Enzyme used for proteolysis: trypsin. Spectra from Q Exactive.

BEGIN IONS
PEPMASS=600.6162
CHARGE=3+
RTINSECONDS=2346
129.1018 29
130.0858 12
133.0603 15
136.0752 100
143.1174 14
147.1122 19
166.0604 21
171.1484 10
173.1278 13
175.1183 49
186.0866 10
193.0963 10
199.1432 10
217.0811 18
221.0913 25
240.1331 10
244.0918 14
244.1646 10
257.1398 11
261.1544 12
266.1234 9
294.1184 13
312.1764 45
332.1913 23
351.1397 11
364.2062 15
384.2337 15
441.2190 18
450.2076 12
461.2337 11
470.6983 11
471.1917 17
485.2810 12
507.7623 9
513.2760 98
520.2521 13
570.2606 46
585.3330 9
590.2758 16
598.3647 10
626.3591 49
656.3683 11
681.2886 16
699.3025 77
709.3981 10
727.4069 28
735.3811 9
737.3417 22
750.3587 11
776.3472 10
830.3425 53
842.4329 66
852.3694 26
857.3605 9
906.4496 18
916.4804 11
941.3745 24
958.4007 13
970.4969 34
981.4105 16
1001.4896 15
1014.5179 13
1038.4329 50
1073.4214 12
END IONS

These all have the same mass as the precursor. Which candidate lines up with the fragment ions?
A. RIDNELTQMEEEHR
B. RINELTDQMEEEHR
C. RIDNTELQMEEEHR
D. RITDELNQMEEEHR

B fits best. Matched b and y ions stand at 9 for A, 16 for B, 9 for C and 9 for D.

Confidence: very strong, 99%
Annotated peaks: y1 = 175.1183 | y2 = 312.1764 | y3 = 441.2190 | y4 = 570.2606 | y5 = 699.3025 | y6 = 830.3425 | y7 = 958.4007 | y8 = 1073.4214 | b3 = 384.2337 | b4 = 513.2760 | b4(2+) = 257.1398 | b5 = 626.3591 | b6 = 727.4069 | b6(2+) = 364.2062 | b7 = 842.4329 | b8 = 970.4969 | y5-18 = 681.2886 | y7-17 = 941.3745 | y7-18(2+) = 470.6983 | y7-17(2+) = 471.1917 | b6-18 = 709.3981 | a4 = 485.2810 | a5 = 598.3647 | int. TD = 217.0811 | int. NE = 244.0918